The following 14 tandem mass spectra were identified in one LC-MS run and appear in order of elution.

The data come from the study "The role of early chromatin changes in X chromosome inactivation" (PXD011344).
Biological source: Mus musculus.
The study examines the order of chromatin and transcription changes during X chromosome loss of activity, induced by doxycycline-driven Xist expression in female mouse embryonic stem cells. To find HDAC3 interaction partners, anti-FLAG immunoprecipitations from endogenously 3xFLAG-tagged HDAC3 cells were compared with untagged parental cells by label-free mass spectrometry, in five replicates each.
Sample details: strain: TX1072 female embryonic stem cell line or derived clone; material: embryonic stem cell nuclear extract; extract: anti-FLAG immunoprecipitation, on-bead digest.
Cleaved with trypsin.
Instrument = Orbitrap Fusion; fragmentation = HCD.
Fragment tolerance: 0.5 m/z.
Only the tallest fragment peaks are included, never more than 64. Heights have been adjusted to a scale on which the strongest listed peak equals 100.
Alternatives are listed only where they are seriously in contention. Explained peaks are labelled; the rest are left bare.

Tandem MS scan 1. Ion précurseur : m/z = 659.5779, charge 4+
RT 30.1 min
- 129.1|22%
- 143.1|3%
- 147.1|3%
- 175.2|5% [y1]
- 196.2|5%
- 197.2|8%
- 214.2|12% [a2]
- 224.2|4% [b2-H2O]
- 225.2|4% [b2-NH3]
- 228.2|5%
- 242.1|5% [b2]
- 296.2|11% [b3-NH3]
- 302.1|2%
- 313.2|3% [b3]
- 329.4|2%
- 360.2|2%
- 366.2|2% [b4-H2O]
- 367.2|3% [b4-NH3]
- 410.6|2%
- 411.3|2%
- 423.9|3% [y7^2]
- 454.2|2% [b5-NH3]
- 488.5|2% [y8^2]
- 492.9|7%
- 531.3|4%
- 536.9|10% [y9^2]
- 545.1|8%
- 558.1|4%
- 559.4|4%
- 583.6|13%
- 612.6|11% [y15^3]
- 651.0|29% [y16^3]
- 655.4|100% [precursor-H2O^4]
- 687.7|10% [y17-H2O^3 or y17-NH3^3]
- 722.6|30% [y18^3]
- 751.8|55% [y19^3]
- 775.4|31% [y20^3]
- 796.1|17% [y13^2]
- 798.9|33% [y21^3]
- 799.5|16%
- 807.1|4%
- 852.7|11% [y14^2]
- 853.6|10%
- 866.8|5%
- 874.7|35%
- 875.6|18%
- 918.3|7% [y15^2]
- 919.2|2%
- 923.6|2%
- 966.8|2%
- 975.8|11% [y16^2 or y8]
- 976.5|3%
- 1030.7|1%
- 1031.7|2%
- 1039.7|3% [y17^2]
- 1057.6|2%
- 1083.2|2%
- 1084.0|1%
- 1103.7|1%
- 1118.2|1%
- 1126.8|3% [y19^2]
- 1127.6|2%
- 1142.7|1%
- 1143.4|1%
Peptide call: QLAASSQDMIDHEHPESTRLTIR
Posterior probability: 99%
Next best: -

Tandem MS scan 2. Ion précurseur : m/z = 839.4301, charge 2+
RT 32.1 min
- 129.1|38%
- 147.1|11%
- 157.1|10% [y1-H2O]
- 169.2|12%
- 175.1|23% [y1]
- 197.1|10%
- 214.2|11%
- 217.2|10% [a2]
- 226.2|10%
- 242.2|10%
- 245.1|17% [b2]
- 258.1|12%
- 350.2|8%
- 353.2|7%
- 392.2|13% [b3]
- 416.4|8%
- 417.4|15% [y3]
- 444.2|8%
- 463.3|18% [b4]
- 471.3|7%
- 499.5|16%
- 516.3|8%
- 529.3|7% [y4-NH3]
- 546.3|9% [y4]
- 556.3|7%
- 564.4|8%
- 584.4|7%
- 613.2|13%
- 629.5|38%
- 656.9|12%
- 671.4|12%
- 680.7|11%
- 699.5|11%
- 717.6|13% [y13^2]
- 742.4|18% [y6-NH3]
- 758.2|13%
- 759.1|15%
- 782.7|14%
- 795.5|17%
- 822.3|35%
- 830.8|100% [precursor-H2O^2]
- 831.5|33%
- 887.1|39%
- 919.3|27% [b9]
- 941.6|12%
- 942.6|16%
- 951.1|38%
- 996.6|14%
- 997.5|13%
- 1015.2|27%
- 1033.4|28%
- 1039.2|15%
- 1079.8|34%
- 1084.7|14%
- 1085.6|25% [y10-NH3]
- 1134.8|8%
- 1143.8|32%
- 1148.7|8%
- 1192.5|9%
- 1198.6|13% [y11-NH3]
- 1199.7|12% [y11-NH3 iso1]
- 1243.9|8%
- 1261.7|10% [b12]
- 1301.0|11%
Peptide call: IMFALSNAAGREQNR
Posterior probability: 99%
Next best: -

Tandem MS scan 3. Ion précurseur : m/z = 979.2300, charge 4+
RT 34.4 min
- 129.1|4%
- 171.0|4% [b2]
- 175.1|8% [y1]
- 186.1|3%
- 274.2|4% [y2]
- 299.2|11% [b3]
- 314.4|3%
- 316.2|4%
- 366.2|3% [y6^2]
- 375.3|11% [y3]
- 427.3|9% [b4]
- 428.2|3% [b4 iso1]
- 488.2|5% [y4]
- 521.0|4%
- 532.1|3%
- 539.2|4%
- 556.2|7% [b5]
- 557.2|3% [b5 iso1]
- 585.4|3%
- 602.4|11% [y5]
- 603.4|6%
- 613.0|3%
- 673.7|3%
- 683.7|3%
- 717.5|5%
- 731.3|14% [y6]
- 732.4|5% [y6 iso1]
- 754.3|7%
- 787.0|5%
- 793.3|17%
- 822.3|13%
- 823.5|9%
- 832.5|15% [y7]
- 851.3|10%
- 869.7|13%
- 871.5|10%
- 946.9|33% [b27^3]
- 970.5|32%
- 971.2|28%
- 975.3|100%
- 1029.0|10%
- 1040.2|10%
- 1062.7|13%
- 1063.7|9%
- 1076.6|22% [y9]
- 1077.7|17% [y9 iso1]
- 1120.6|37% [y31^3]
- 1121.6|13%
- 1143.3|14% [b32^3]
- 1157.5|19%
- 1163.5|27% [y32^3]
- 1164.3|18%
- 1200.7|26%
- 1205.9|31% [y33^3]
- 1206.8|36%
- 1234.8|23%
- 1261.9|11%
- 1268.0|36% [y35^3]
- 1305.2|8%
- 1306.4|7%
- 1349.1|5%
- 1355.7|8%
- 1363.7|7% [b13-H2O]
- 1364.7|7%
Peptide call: IGQQEGDAISERPKPGEKVEELSSGTDEDTENLTVR
Posterior probability: 99%
Next best: -

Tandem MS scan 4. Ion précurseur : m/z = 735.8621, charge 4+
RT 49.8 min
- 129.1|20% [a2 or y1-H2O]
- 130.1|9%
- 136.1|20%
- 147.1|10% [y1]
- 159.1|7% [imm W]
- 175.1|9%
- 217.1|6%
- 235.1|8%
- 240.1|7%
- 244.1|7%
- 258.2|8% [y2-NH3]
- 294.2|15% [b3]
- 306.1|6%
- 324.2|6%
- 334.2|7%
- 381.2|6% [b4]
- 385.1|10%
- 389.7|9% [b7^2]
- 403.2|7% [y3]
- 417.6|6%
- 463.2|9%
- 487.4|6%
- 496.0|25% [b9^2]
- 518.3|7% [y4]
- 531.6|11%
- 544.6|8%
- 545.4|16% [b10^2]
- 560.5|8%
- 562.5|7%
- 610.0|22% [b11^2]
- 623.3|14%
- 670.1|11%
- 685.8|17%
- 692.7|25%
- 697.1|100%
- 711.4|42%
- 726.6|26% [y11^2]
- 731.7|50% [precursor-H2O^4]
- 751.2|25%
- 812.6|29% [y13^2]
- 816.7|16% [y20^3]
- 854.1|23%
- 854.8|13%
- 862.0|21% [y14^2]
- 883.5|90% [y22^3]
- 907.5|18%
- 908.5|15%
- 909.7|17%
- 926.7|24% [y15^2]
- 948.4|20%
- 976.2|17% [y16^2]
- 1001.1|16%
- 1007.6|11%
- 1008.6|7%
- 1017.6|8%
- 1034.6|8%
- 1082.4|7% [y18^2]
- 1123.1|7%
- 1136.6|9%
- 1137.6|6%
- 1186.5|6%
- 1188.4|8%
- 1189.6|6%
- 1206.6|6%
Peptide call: VGHSIRQPDVEVDGFSELRWDDQQK
Posterior probability: 99%
Next best: -

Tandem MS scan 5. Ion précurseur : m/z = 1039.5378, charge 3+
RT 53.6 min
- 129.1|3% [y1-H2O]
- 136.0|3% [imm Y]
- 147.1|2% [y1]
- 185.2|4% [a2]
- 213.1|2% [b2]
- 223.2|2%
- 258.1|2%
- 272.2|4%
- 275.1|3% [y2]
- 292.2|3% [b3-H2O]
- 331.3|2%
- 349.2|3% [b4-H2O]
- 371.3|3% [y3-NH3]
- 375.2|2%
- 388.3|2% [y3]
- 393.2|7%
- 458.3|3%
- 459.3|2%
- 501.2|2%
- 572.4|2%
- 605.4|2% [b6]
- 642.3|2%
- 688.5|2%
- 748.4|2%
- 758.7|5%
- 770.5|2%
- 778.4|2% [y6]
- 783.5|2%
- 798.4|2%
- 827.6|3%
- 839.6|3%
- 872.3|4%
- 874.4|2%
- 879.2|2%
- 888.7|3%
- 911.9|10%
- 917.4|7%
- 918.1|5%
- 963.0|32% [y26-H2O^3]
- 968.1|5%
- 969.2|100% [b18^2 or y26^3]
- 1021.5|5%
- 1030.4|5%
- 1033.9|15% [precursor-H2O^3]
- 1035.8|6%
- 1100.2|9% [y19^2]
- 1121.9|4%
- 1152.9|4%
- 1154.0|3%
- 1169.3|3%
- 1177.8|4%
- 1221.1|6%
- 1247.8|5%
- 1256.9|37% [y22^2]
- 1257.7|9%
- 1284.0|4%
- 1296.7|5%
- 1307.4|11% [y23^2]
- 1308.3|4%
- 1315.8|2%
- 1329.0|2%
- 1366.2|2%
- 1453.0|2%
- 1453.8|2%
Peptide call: LVPGHTPSEPQLRPEGQLSEADLNYLQK
Posterior probability: 90%
Next best: -

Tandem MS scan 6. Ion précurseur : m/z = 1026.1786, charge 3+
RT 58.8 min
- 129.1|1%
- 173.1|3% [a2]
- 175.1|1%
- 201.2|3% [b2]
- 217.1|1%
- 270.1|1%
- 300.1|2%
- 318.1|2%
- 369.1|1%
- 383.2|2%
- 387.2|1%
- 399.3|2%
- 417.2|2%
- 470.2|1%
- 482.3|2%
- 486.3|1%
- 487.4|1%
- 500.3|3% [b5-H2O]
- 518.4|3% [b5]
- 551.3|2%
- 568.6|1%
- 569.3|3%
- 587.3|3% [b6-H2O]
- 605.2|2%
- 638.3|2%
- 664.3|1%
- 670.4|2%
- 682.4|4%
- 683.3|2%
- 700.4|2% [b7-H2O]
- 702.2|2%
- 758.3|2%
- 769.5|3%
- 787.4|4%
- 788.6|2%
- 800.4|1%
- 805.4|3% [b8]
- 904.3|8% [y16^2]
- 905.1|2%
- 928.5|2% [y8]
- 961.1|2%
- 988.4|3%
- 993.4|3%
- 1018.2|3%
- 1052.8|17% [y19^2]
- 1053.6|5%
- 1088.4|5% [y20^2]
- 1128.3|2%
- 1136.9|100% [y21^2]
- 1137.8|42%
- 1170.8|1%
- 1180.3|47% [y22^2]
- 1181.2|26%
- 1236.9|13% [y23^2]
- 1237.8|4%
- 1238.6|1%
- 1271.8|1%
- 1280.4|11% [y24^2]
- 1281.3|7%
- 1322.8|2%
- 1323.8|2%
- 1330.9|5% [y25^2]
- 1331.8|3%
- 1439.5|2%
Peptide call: TVSETSLSPAPSLPEAAQRPEEPVPEAMR
Posterior probability: 90%
Next best: -

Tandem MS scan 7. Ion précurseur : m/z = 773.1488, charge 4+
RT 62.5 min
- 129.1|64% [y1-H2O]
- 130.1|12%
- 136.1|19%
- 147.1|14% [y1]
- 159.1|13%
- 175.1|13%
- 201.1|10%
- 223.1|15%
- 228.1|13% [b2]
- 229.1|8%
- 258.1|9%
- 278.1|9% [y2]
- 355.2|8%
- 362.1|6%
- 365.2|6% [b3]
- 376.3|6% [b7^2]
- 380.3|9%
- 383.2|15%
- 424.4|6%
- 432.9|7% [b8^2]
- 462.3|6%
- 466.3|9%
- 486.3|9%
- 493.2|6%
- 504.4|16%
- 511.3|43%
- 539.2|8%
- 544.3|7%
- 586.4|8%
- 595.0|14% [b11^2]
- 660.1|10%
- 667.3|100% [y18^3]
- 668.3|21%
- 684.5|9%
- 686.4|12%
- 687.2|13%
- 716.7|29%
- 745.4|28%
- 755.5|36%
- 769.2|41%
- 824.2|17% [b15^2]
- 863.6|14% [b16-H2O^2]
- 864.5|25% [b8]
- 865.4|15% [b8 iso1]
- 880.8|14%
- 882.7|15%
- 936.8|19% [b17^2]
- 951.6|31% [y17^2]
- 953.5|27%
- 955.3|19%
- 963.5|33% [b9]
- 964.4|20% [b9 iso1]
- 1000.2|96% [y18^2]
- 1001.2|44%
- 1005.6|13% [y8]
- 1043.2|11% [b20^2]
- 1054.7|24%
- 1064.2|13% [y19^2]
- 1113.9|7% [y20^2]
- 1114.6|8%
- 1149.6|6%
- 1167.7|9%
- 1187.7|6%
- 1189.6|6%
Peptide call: INHSNNAIVKPPEMTPQAAAKELEEVMK
Posterior probability: 99%
Next best: -

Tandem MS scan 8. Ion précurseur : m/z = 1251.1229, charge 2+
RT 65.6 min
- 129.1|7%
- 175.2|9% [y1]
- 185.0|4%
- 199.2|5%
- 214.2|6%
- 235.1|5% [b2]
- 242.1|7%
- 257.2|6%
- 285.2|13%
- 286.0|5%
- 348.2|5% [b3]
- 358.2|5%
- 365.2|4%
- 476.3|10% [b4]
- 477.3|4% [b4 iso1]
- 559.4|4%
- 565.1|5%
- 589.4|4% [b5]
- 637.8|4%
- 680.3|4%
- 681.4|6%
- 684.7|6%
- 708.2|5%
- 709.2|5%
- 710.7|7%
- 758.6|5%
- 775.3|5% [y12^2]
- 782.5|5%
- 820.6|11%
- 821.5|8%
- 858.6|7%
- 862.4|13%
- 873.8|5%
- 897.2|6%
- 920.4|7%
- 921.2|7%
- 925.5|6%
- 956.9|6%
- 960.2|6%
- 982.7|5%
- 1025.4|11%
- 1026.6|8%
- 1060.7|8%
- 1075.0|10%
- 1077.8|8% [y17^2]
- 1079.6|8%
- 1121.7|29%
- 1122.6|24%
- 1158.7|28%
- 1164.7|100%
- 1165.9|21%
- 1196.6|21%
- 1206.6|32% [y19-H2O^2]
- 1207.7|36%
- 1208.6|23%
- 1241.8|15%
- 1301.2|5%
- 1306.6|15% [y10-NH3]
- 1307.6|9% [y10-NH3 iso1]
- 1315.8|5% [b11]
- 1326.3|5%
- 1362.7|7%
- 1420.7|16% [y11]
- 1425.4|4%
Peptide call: AYIQITYVEPHFDTYELKDR
Posterior probability: 90%
Next best: -

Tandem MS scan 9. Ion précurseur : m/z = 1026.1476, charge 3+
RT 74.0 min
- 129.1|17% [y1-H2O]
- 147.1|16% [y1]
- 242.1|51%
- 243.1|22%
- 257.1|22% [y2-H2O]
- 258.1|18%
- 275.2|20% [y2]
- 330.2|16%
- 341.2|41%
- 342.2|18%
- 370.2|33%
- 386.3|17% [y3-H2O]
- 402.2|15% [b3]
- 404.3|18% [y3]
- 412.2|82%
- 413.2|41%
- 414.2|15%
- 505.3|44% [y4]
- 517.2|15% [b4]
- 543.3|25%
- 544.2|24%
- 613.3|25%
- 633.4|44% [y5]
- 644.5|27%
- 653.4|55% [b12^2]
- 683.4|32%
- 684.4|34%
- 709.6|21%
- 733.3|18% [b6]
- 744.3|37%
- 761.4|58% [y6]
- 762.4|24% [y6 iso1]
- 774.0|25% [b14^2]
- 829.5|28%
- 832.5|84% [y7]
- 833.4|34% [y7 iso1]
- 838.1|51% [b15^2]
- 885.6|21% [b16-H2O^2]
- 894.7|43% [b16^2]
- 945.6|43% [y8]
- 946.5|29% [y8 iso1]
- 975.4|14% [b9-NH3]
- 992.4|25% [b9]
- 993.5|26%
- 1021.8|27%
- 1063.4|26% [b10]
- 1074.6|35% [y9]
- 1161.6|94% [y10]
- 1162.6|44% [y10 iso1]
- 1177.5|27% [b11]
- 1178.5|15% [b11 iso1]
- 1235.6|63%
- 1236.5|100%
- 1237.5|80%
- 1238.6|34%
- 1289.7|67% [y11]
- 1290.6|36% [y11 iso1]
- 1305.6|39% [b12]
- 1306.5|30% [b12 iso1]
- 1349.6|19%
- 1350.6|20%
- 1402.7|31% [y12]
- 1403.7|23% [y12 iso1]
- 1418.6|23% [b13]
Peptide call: TYHDLCDGSANQLQQLQSELAQQTEQK
Posterior probability: 99%
Next best: -

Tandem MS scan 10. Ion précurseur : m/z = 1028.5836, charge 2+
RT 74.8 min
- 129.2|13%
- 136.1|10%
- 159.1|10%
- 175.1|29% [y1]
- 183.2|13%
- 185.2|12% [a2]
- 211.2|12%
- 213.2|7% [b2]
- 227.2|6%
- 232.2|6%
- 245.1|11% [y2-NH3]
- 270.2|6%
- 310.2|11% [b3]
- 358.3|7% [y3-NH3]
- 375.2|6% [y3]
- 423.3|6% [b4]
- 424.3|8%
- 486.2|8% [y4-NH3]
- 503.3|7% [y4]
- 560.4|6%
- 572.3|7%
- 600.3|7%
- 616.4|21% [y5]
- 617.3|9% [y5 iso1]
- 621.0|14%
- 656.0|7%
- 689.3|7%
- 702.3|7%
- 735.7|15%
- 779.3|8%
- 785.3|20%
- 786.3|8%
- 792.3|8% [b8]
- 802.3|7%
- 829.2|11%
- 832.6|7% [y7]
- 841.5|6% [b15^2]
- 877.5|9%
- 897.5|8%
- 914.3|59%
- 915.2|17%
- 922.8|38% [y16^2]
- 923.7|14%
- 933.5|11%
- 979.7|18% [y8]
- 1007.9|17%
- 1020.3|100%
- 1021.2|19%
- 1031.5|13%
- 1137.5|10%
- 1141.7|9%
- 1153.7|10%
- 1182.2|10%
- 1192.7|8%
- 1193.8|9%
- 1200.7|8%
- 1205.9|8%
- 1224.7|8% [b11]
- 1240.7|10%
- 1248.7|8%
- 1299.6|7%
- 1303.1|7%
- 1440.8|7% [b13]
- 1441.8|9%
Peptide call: LVPLVNGVREFSEIQLSR
Posterior probability: 99%
Next best: -

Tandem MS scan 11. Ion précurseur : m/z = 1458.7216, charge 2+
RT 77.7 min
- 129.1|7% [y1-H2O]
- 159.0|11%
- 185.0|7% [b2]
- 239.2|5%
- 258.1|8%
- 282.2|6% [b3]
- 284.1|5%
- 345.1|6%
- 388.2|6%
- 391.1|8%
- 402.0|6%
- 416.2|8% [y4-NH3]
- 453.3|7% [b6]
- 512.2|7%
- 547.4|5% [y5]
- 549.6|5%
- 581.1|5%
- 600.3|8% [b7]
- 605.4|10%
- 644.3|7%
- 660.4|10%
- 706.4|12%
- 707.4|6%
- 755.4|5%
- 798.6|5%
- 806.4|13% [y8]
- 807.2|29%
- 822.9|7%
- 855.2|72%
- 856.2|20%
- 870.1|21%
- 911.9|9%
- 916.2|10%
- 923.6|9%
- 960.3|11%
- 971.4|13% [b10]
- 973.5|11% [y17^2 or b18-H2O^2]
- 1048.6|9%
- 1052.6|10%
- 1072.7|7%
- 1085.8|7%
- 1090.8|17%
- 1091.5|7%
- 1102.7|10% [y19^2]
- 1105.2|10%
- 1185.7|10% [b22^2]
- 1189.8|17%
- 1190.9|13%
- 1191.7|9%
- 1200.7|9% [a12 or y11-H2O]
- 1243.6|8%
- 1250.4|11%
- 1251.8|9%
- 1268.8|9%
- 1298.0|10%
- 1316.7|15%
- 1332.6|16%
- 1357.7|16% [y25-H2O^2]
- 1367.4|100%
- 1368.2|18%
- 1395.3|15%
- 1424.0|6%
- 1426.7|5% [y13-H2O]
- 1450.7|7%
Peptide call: ALPGGGFIEEEKDELLQHFSATNQASK
Posterior probability: 90%
Next best: -

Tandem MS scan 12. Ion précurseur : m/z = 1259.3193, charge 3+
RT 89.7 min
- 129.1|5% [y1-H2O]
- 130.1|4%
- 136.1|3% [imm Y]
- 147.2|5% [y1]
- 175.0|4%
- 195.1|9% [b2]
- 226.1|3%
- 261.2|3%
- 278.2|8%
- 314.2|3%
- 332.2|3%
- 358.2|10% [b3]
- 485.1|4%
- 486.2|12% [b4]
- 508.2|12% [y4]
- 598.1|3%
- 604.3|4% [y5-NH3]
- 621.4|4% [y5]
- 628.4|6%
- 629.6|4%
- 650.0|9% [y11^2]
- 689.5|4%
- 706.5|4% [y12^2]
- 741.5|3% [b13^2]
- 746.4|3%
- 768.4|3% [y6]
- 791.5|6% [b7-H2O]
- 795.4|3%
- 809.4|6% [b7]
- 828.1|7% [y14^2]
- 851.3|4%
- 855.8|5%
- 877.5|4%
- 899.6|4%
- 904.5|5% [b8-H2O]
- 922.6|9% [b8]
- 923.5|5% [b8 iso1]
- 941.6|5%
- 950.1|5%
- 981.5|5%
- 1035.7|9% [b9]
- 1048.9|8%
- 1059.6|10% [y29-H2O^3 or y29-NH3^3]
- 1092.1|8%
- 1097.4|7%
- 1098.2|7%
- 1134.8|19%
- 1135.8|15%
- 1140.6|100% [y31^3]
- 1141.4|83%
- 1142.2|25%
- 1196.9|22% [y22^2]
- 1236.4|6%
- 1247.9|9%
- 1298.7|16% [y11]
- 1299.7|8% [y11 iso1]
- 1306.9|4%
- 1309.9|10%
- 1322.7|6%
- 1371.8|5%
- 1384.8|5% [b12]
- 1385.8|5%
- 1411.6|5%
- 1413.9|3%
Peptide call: GHYQPLLLLYADPQGTPVSAQDLPPHAQFLPYTK
Posterior probability: 90%
Next best: -

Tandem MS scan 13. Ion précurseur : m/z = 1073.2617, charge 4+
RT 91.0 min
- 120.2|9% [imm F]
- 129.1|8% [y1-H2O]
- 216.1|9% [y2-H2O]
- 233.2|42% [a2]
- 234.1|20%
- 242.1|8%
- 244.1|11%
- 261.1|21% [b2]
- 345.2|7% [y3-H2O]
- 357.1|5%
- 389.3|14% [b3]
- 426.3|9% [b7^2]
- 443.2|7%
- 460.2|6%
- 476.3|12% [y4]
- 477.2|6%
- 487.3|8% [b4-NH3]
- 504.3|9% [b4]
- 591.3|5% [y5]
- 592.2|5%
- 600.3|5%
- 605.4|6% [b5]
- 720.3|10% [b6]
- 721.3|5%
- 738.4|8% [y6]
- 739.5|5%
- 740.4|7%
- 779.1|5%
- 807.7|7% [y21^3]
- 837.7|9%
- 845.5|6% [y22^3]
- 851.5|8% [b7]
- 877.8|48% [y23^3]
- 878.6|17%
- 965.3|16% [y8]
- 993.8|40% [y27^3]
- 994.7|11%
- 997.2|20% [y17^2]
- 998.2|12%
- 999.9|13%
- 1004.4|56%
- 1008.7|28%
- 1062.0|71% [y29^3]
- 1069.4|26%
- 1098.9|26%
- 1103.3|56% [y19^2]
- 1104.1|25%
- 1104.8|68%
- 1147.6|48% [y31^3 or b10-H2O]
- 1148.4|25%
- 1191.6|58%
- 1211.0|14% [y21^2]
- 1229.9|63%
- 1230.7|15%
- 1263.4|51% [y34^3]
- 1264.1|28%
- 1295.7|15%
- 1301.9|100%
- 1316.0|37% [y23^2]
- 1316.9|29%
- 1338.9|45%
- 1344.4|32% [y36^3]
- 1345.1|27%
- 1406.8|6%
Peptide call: FLQDTDMEQGFSGGFPISKPDGISEREQDLQVFDLESK
Posterior probability: 99%
Next best: -

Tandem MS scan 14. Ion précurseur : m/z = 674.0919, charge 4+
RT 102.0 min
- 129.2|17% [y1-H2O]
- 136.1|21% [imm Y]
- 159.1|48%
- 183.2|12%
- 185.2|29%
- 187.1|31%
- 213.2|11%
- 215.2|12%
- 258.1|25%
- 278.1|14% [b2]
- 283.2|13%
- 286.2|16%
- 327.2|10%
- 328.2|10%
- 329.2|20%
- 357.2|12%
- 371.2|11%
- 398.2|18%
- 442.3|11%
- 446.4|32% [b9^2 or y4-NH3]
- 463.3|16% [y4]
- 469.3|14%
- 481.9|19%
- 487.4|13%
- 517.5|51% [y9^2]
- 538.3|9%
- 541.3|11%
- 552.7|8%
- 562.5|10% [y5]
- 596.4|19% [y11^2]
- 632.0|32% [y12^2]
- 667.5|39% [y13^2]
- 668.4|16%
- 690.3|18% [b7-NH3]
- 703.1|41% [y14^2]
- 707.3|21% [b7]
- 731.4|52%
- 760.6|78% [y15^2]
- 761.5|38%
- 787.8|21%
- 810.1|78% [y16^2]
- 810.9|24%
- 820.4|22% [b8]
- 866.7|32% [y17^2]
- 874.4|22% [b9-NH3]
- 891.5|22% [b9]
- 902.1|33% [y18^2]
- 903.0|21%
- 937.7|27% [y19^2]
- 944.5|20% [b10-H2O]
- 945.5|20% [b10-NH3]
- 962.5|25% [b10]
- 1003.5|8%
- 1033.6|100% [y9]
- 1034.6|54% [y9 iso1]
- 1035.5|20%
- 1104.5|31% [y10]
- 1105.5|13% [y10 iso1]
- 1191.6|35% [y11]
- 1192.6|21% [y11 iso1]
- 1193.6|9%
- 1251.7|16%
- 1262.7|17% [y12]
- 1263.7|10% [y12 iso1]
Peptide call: YNTAADALAALVDAAASAPQMDVSKTK
Posterior probability: 99%
Next best: -